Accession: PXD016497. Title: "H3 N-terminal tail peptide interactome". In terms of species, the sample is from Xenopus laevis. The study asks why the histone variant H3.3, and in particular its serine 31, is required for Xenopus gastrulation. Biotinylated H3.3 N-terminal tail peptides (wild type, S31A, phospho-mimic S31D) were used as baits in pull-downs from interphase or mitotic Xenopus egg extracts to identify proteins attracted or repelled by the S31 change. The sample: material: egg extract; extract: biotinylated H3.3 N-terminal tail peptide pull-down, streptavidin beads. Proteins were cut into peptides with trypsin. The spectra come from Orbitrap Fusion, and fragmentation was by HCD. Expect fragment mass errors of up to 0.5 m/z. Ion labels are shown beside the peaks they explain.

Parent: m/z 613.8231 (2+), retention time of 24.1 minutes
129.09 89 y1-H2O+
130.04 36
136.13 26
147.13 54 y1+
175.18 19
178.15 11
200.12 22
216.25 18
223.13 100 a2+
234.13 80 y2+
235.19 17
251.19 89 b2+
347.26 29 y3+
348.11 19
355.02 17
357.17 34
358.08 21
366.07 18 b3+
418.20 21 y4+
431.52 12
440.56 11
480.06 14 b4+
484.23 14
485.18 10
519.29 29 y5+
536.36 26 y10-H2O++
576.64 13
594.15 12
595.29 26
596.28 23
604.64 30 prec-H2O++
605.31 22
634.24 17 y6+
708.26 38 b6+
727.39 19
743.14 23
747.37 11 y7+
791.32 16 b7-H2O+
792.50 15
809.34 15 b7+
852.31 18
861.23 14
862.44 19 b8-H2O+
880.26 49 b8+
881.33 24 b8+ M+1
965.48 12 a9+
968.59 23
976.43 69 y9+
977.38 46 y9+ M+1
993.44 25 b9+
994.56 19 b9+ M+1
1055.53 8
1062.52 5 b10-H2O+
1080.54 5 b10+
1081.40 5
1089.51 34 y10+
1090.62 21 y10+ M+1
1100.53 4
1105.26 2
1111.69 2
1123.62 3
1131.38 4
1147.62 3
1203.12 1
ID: HLDNLDTALSK, 0.99
PTMs: none
Monoisotopic mass: 1225.6303 Da
Share of listed intensity explained: 66%
Backbone bonds with an ion: 10 of 10